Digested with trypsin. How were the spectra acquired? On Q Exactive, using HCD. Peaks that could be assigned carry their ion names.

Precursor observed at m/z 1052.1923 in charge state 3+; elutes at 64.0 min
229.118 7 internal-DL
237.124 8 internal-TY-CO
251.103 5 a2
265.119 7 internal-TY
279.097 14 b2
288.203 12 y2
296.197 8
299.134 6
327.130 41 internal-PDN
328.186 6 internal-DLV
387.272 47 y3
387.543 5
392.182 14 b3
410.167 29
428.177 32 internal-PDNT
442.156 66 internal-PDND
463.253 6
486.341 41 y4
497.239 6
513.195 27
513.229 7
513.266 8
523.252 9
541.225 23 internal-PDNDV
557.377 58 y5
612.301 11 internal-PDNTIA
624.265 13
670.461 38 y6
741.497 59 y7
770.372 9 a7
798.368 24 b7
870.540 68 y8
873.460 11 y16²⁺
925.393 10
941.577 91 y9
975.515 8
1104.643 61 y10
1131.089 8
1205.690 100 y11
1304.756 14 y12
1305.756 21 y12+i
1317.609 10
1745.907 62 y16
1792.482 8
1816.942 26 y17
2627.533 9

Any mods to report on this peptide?
No, nothing to report.

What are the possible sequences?
1. YDLVSGYPDNTIAPDNDVTYAEALAVVIR - confident, 99%